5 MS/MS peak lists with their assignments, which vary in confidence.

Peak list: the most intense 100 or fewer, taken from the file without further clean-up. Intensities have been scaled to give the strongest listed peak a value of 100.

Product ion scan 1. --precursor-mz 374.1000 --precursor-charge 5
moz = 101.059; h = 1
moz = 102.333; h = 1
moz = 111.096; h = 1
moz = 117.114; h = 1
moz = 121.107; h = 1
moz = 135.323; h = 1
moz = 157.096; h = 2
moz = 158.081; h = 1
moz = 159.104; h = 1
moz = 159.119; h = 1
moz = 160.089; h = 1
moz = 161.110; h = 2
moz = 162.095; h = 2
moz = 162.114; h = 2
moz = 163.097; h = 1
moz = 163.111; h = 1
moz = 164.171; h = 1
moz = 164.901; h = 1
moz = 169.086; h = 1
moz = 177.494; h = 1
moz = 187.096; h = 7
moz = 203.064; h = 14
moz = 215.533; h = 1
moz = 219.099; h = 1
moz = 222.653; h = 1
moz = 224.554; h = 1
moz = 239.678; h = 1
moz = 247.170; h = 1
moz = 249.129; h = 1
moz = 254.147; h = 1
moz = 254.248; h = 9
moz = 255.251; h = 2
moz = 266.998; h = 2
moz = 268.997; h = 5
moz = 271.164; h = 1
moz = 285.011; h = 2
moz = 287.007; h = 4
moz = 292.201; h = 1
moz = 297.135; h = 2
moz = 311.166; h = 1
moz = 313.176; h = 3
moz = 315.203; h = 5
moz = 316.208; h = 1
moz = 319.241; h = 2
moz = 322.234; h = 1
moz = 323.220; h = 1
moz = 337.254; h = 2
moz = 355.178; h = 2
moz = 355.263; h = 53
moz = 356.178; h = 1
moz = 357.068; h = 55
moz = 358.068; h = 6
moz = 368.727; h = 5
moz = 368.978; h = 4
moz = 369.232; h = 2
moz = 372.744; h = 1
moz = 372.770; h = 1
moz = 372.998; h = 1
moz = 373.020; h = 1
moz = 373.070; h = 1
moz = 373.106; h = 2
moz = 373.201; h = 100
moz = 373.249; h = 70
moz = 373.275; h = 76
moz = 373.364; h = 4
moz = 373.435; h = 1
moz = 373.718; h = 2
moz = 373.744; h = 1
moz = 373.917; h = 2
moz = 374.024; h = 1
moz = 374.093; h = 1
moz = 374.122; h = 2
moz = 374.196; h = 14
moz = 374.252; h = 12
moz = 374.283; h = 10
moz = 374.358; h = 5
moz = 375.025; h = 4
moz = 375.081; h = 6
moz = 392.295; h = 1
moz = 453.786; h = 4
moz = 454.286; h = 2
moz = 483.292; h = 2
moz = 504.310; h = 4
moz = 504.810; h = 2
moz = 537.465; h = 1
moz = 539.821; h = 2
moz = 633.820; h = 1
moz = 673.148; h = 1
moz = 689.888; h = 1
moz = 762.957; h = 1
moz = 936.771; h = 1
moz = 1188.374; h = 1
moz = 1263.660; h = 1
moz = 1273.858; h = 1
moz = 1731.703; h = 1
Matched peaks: no ion series assigned
ID: unidentified

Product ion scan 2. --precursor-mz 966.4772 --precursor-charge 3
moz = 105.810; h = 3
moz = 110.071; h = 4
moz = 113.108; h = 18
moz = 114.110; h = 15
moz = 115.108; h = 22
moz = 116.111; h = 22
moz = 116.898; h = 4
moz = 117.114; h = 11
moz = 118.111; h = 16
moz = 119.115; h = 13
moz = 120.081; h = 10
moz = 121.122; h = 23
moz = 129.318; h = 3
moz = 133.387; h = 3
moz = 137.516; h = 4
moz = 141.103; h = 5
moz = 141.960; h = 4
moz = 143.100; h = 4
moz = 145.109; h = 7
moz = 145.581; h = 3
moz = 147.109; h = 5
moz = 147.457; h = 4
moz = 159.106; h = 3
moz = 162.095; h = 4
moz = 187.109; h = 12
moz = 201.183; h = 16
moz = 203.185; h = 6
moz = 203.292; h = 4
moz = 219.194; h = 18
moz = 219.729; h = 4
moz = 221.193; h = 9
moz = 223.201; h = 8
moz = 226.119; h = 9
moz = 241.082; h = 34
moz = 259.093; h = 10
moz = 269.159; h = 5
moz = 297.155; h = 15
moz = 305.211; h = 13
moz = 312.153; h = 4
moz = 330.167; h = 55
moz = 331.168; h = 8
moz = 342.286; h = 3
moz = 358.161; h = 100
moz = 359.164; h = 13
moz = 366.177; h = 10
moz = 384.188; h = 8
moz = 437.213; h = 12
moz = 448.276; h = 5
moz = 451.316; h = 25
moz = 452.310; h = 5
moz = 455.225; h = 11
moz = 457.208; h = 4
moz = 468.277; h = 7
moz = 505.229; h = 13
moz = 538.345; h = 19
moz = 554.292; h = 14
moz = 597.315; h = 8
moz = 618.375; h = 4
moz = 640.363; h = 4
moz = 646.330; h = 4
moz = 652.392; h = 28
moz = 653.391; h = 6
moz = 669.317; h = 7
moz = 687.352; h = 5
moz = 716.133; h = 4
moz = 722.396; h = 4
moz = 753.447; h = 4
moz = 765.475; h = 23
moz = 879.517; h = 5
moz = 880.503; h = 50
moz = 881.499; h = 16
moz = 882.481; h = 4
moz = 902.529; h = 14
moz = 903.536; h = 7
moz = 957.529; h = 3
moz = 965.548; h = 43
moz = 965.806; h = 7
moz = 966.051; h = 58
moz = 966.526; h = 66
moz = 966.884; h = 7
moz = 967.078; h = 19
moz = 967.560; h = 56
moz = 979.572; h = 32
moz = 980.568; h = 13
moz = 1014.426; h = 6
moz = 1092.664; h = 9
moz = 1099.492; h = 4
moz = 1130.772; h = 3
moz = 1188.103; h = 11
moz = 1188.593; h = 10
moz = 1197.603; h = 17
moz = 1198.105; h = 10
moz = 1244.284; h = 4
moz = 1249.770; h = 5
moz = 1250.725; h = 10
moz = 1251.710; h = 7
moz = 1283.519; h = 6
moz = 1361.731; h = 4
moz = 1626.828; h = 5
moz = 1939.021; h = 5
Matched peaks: y1 (451.316), y2 (538.345), y3 (652.392), y4 (765.475), y5 (880.503), y6 (979.572), y7 (1092.664), y9 (1250.725), b2 (259.093), b3 (358.161), b4 (505.229), y21-H2O++ (1188.103), b2-H2O (241.082), a3 (330.167), PAG internal (226.119), PAGA internal (297.155), PAGAS internal (384.188), PAGASA internal (455.225), tag ion (305.211), tag reporter (113.108), tag reporter (114.110), tag reporter (115.108), tag reporter (116.111), tag reporter (117.114), tag reporter (118.111), tag reporter (119.115), tag reporter (121.122), a3 isotope (331.168), b3 isotope (359.164), y3 isotope (653.391), y5 isotope (881.499), y6 isotope (980.568)
ID: (ac)-TDVFPAGASAVDTEDEGTLVDLNSK(itraq8)
Conf.: 90%

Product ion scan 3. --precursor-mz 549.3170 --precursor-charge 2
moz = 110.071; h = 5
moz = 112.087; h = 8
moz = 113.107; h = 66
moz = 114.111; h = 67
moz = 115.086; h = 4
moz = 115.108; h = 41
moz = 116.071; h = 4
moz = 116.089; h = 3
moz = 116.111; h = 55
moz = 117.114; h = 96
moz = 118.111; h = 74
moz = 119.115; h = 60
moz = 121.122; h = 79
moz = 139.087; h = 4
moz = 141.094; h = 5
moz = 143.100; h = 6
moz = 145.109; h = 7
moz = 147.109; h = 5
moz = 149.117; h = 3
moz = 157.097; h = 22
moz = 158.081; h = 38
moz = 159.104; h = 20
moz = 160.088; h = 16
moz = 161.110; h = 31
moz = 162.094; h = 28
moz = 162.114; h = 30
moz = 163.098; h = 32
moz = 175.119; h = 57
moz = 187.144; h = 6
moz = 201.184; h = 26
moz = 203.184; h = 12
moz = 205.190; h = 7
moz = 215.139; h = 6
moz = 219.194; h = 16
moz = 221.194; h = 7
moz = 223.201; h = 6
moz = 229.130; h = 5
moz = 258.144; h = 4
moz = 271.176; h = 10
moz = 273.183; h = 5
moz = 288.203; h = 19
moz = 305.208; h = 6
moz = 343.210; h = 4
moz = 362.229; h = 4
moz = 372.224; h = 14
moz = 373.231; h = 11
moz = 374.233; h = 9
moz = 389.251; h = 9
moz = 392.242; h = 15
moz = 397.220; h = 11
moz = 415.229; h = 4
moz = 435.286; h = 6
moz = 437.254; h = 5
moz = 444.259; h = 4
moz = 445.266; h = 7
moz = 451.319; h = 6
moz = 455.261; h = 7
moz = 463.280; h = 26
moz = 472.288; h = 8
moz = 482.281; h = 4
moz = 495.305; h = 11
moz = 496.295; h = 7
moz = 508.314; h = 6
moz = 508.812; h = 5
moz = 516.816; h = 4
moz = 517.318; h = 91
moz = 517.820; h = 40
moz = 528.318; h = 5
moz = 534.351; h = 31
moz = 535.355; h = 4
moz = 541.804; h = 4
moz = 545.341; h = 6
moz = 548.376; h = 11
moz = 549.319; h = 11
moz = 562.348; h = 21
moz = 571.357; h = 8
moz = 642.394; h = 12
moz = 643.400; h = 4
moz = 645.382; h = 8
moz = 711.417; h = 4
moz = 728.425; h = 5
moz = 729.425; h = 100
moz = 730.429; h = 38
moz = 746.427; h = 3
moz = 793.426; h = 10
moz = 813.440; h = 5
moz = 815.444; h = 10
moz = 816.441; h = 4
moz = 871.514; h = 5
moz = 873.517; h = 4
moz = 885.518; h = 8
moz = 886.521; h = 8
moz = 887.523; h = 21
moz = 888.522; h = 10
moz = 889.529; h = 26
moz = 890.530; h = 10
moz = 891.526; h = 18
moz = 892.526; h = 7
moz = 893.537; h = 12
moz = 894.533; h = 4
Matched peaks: y1 (175.119), y2 (288.203), y3 (389.251), b1 (392.242), b2 (463.280), b3 (562.348), y2-NH3 (271.176), y3-NH3 (372.224), y4-CH4SO (472.288), y5-CH4SO (571.357), y6-CH4SO (642.394), b2-H2O (445.266), a2 (435.286), a3 (534.351), prec-CH4SO++ (517.318), prec++ (549.319), immonium R-NH3 (112.087), tag reporter (113.107), tag reporter (114.111), tag reporter (115.108), tag reporter (116.111), tag reporter (117.114), tag reporter (118.111), tag reporter (119.115), tag reporter (121.122), prec-CH4SO++ isotope (517.820), a3 isotope (535.355), y6-CH4SO isotope (643.400)
ID: (itraq8)-SAVM(ox)TLR
Conf.: 80%

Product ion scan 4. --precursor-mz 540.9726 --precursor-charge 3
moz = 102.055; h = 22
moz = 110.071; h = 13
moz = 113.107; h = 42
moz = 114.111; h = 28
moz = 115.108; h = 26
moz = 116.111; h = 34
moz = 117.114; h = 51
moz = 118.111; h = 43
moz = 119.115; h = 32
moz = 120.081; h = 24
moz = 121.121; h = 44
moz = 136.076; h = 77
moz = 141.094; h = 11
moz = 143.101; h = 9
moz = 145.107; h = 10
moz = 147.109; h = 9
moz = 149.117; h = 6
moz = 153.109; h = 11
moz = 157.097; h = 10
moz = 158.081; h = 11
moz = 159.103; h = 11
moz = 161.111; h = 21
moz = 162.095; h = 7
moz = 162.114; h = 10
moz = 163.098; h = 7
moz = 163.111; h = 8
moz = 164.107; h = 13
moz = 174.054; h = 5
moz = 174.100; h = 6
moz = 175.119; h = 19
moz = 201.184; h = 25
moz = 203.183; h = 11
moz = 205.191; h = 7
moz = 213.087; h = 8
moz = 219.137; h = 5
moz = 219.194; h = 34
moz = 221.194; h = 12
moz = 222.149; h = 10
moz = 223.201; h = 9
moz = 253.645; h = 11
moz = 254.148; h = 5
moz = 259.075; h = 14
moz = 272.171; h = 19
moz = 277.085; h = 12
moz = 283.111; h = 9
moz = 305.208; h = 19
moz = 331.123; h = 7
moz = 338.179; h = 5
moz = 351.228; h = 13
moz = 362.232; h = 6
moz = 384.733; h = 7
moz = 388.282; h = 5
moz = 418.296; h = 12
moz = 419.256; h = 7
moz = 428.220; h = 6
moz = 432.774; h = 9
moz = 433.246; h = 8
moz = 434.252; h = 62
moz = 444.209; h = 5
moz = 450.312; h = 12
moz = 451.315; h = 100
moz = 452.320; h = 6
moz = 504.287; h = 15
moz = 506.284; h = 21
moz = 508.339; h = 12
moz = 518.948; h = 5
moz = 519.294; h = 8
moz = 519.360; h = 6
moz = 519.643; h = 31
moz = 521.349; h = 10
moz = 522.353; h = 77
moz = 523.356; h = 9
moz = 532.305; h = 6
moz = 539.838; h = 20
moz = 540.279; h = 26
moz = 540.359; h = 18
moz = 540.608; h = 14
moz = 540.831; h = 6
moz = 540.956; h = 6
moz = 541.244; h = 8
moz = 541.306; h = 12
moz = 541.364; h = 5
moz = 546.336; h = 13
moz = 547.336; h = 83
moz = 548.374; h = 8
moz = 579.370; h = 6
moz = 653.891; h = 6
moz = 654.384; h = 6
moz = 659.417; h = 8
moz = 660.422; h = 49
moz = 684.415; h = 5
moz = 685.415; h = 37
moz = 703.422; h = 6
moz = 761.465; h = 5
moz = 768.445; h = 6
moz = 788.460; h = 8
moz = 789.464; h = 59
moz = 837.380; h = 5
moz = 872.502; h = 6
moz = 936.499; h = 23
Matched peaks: y1 (451.315), y2 (522.353), y3 (685.415), b1 (434.252), b2 (547.336), b3 (660.422), b4 (789.464), b5 (936.499), b5-CH4SO (872.502), a4 (761.465), prec-CH4SO+++ (519.643), EM(ox)-H2O internal (259.075), EM(ox) internal (277.085), immonium E (102.055), immonium Y (136.076), tag reporter (113.107), tag reporter (114.111), tag reporter (115.108), tag reporter (116.111), tag reporter (117.114), tag reporter (118.111), tag reporter (119.115), tag reporter (121.121), y1 isotope (452.320), y2 isotope (523.356)
ID: (itraq8)-EILEM(ox)YAK(itraq8)
Conf.: 95%

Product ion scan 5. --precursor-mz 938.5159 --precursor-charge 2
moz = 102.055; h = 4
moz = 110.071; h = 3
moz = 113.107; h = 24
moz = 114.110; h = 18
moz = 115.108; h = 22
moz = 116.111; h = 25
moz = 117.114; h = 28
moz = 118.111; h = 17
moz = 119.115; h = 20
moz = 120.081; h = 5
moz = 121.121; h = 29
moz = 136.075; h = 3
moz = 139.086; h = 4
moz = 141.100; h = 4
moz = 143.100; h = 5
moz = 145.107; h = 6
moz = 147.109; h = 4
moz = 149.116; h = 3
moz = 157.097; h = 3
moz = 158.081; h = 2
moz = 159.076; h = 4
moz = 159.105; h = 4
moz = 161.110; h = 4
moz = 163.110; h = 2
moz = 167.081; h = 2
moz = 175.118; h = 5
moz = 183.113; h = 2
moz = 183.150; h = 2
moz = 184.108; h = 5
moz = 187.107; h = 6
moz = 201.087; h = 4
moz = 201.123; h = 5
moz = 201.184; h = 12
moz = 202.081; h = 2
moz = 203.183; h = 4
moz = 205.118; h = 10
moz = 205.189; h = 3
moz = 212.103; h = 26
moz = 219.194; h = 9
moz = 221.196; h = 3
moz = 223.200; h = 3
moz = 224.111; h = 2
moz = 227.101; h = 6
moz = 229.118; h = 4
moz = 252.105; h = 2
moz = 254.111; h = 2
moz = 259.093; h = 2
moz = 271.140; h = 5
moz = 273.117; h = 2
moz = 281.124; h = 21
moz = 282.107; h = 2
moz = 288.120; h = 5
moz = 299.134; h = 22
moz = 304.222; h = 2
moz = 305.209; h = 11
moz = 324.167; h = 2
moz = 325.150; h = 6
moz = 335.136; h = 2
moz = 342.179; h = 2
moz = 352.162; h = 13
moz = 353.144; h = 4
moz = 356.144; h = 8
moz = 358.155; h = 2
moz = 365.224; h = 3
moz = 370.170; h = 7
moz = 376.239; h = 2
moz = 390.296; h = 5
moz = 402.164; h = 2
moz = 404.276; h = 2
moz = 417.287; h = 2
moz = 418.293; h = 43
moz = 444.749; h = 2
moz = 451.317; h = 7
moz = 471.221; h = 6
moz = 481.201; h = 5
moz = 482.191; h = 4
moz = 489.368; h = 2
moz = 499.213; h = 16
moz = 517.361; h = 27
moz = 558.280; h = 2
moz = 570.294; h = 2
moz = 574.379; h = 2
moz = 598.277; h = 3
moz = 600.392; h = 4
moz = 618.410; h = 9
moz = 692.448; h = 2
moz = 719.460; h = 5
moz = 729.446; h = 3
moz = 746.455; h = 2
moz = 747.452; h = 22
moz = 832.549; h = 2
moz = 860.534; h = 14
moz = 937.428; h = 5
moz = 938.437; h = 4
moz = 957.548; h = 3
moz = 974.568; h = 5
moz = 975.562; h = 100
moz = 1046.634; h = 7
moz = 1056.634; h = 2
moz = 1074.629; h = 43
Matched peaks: y2 (205.118), b1 (418.293), b2 (517.361), b3 (618.410), b4 (747.452), b5 (860.534), b6 (975.562), b7 (1074.629), y2-H2O (187.107), b4-H2O (729.446), b6-H2O (957.548), a1 (390.296), a2 (489.368), a4 (719.460), a7 (1046.634), SA internal (159.076), VT-H2O internal (183.113), PN-CO internal (184.108), AE internal (201.087), VT internal (201.123), NS internal (202.081), PN internal (212.103), LD internal (229.118), NSA internal (273.117), PNS-H2O internal (281.124), SAE internal (288.120), PNS internal (299.134), PNSA internal (370.170), PNSAE internal (499.213), PNSAEV internal (598.277), immonium E (102.055), tag ion (305.209), tag reporter (113.107), tag reporter (114.110), tag reporter (115.108), tag reporter (116.111), tag reporter (117.114), tag reporter (118.111), tag reporter (119.115), tag reporter (121.121)
ID: (itraq8)-IVTELDVPNSAEVSV
Conf.: 85%

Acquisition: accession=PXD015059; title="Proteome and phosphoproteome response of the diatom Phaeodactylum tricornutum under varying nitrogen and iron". Material from Phaeodactylum tricornutum was analysed. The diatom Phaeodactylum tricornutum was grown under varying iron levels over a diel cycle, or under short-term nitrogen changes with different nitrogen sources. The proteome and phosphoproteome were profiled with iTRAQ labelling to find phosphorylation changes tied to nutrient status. Trypsin digestion, iTRAQ 8-plex labelling, fractionation, IMAC phosphopeptide enrichment for phospho runs, LC-MS/MS on LTQ Orbitrap Velos or Velos Pro. Digested with trypsin. Instrument | LTQ Orbitrap Velos.